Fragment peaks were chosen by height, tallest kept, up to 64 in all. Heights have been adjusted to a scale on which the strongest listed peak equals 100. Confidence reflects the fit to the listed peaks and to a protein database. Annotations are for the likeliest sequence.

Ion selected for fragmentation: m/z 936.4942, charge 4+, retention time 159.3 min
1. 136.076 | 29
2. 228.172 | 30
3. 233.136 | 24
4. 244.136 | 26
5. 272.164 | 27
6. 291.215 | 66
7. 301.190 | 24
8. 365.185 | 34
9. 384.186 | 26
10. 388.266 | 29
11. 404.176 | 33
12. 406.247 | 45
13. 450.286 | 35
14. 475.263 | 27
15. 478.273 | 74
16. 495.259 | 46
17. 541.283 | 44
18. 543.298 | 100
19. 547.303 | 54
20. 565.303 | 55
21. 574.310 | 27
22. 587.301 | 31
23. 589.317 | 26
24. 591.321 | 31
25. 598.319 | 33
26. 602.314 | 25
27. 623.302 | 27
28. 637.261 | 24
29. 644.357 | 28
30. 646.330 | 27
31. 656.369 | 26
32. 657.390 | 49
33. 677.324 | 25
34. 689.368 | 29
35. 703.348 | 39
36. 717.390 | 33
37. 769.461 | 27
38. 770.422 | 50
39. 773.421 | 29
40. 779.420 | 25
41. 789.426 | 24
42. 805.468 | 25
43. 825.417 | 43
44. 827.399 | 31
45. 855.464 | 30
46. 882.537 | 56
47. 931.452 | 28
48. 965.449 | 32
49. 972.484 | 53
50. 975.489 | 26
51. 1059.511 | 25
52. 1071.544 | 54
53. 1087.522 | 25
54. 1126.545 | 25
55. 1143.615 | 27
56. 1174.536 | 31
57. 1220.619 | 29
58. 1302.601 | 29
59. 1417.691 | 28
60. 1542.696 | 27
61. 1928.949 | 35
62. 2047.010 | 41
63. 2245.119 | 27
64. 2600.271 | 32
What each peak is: 291.22 y1 +K[iTRAQ4plex]; 406.25 y2 +D; 543.30 y3 +H; 656.37 y4 +L; 769.46 y5 +L; 882.54 y6 +I; 365.19 b2 +[iTRAQ4plex]-GY; 478.27 b3 +L; 565.30 b4 +S; 825.42 b6 +PY; 972.48 b7 +F; 1071.54 b8 +V; 1542.70 b12; 2245.12 b17; 547.30 b4-H2O; 644.36 b5-H2O; 1928.95 b14-NH3; 450.29 a3; 136.08 imm. Y
Leading candidate: [iTRAQ4plex]-GYLSPYFVNNQDK[iTRAQ4plex]MVAELENPYILLHDK[iTRAQ4plex]
How sure: 0.90
Modified residues: an iTRAQ 4-plex tag on the N-terminus, an iTRAQ 4-plex tag on K13 and an iTRAQ 4-plex tag on K28; Backbone bonds with an ion: 14 of 27; Source protein: Chaperonin GroEL (groEL, B5EN19); Measured neutral mass: 3741.948 Da; Order not fixed by the main ion series: G1-Y2, P5-Y6, N9-D12, K13-E17, L18-Y22

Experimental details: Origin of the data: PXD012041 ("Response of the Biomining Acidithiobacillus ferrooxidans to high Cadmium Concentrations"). Organism(s): Acidithiobacillus ferrooxidans ATCC 53993. Cells washed, sonicated; proteins precipitated, reduced (TCEP), alkylated (MMTS), trypsin-digested, iTRAQ 4-plex labelled (114 control, 115 adapted 100 mM CdSO4, 116 75 mM CdSO4 shock), pooled; nanoLC C18 250 min gradient, TripleTOF 5600 IDA. Digested with trypsin. For these measurements the instrument was TripleTOF 5600.